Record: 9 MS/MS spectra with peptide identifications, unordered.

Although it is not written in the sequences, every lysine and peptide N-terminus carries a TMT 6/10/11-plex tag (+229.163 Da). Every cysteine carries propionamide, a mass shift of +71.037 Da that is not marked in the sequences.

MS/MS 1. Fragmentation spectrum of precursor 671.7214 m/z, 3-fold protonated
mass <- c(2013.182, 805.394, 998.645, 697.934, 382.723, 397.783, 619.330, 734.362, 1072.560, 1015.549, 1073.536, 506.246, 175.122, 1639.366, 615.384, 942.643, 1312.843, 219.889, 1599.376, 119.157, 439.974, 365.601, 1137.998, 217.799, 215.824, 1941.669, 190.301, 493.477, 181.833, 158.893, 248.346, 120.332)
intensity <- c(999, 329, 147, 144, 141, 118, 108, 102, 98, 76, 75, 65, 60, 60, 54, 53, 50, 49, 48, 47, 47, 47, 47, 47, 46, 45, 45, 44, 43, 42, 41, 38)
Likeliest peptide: RPVVLFGPIADIAMER
Posterior probability: 0.99
Runners-up: none
Matched peaks:
* 175.122 = y1
* 397.783 = b5^2
* 506.246 = y4
* 619.330 = y5
* 697.934 = b11^2
* 734.362 = y6
* 805.394 = y7
* 998.645 = b7
* 1015.549 = y9
* 1072.560 = y10
* 2013.182 = precursor

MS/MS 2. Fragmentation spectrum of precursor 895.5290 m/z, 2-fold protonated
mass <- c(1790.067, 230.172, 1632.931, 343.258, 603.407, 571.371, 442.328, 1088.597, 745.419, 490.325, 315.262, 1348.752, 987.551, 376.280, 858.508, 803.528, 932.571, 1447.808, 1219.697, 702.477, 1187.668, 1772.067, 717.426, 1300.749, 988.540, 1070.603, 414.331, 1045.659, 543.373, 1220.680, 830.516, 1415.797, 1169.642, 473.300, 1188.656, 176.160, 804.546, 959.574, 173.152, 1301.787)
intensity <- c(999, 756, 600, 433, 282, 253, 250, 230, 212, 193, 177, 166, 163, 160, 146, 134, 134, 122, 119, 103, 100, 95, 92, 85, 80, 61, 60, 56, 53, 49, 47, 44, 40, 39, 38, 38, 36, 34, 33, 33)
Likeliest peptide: LVECLETVLNK
Posterior probability: 0.99
Runners-up: none
Matched peaks:
* 230.172 = intact tag
* 315.262 = a1
* 343.258 = b1
* 376.280 = y1
* 414.331 = a2
* 442.328 = b2
* 473.300 = y2-NH3
* 490.325 = y2
* 543.373 = a3
* 571.371 = b3
* 603.407 = y3
* 702.477 = y4
* 717.426 = a4
* 745.419 = b4
* 803.528 = y5
* 830.516 = a5
* 858.508 = b5
* 932.571 = y6
* 987.551 = b6
* 1045.659 = y7
* 1088.597 = b7
* 1187.668 = b8
* 1219.697 = y8
* 1300.749 = b9
* 1348.752 = y9
* 1447.808 = y10
* 1790.067 = precursor

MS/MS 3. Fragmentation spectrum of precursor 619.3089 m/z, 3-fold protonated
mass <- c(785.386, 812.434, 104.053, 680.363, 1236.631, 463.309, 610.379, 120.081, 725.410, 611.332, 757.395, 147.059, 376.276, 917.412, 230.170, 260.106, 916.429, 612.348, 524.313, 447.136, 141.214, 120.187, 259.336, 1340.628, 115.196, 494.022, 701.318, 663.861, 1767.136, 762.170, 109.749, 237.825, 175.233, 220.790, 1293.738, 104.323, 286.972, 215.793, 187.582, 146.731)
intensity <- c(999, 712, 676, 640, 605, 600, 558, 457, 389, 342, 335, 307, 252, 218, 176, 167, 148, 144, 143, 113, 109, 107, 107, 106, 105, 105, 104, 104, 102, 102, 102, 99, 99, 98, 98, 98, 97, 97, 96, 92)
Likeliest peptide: FFSCMQSDFSK
Posterior probability: 0.99
Runners-up: none
Matched peaks:
* 104.053 = imm. M
* 120.081 = imm. F
* 230.170 = intact tag
* 260.106 = internal MQ
* 376.276 = y1
* 463.309 = y2
* 524.313 = b2
* 610.379 = y3
* 611.332 = b3
* 725.410 = y4
* 757.395 = a4
* 785.386 = b4
* 812.434 = y5
* 916.429 = b5

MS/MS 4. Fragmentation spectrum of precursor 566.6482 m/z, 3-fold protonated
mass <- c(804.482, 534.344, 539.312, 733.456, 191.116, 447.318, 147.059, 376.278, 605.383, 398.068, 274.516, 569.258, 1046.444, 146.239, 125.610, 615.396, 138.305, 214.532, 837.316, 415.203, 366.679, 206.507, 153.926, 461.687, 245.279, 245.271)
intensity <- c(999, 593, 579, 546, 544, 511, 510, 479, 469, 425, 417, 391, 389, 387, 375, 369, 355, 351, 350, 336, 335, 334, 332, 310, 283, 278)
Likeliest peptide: LFVSGACDASAK
Posterior probability: 0.99
Runners-up: none
Matched peaks:
* 376.278 = y1
* 447.318 = y2
* 534.344 = y3
* 605.383 = y4
* 733.456 = b5
* 804.482 = b6

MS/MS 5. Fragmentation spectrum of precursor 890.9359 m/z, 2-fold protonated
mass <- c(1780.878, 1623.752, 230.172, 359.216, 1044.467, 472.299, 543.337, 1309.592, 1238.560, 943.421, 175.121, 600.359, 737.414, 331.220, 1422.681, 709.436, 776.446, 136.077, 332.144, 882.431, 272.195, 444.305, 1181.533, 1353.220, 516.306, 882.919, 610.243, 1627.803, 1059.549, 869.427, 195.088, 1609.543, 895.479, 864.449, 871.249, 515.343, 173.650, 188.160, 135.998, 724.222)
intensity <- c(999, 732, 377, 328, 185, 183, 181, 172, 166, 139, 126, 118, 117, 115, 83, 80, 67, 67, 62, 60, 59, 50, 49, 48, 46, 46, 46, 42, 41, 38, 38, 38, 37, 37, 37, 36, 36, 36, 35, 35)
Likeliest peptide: ELAGHTGYLSCCR
Posterior probability: 0.99
Runners-up: none
Matched peaks:
* 136.077 = imm. Y
* 175.121 = y1
* 195.088 = internal GH
* 230.172 = intact tag
* 331.220 = a1
* 332.144 = y2-NH3
* 359.216 = b1
* 444.305 = a2
* 472.299 = b2
* 515.343 = a3
* 543.337 = b3
* 600.359 = b4
* 610.243 = y4
* 737.414 = b5
* 882.431 = precursor-NH3^2
* 895.479 = b7
* 943.421 = y7
* 1044.467 = y8
* 1181.533 = y9
* 1238.560 = y10
* 1309.592 = y11
* 1422.681 = y12
* 1780.878 = precursor

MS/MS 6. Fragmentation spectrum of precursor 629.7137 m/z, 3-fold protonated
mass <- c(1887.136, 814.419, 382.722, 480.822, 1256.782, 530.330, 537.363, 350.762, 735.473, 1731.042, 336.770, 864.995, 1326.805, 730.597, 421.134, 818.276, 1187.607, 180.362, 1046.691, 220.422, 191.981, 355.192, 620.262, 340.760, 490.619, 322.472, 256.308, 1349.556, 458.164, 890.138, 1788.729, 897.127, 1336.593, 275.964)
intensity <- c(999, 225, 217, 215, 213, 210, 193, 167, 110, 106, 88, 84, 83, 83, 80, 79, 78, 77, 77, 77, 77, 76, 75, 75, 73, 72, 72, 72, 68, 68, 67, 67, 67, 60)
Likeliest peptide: KLPYLPELGWGR
Posterior probability: 0.90
Runners-up: none
Matched peaks:
* 350.762 = b2^2
* 480.822 = b4^2
* 537.363 = b5^2
* 735.473 = b9^2
* 814.419 = y7
* 1187.607 = y10
* 1887.136 = precursor

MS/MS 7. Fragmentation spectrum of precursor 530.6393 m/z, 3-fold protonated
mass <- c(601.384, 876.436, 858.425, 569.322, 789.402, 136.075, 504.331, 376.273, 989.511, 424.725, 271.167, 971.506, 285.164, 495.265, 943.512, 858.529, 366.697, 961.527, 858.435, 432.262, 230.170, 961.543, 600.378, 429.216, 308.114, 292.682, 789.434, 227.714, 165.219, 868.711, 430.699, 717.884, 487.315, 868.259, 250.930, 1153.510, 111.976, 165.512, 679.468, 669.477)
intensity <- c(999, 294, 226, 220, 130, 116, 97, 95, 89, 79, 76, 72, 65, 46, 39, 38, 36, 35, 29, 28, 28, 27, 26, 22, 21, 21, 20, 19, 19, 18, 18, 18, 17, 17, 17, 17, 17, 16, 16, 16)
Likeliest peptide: TTHYGSLPQK
Posterior probability: 0.99
Runners-up: none
Matched peaks:
* 136.075 = imm. Y
* 230.170 = intact tag
* 285.164 = b3^2
* 292.682 = y3-NH3^2
* 366.697 = b4^2
* 376.273 = y1
* 432.262 = b2
* 495.265 = b7^2
* 504.331 = y2
* 569.322 = b3
* 601.384 = y3
* 789.402 = b5
* 858.435 = b6-H2O
* 858.529 = y6
* 876.436 = b6
* 961.527 = a7
* 971.506 = b7-H2O
* 989.511 = b7

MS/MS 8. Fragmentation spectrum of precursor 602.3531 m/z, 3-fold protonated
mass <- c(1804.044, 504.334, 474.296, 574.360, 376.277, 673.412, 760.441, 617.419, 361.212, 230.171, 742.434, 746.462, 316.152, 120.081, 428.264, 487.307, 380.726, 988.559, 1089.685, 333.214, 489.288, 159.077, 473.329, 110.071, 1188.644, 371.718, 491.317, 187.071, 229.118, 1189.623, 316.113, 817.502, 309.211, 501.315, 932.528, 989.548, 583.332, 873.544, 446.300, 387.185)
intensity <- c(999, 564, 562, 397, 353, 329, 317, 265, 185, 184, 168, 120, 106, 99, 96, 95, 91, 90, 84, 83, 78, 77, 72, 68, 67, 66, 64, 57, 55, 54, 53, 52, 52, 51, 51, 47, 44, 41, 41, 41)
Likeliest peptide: SATLASIDAELQK
Posterior probability: 0.99
Runners-up: none
Matched peaks:
* 159.077 = internal AS
* 187.071 = internal DA
* 229.118 = internal ID
* 230.171 = intact tag
* 309.211 = y3^2
* 316.113 = internal DAE
* 316.152 = internal SID
* 376.277 = y1
* 387.185 = internal ASID
* 487.307 = y2-NH3
* 489.288 = b3
* 504.334 = y2
* 617.419 = y3
* 673.412 = b5
* 742.434 = b6-H2O
* 746.462 = y4
* 760.441 = b6
* 817.502 = y5
* 932.528 = y6
* 988.559 = b8
* 1188.644 = b10

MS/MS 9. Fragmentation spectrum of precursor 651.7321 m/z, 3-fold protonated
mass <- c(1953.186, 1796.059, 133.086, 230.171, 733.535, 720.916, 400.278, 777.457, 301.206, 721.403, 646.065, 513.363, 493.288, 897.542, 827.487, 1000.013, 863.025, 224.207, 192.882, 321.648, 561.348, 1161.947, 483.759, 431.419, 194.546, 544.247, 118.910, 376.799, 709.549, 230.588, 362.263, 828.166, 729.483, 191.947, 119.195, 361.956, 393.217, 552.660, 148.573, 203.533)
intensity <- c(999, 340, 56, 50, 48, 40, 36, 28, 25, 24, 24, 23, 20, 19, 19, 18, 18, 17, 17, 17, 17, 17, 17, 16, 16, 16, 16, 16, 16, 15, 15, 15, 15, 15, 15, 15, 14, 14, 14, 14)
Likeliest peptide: AVIFCLSADKK
Posterior probability: 0.90
Runners-up: none
Matched peaks:
* 230.171 = intact tag
* 301.206 = b1
* 400.278 = b2
* 513.363 = b3
* 646.065 = precursor-NH3^3
* 720.916 = y8^2
* 733.535 = y2
* 777.457 = y9^2
* 1953.186 = precursor

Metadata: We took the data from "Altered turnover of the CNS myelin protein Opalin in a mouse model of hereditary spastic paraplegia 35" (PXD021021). The sample originates from Mus musculus. Protease for the digest: trypsin. Instrument for these spectra: LTQ Orbitrap Velos. The software merged each recognised isotope cluster into one peak at charge 1.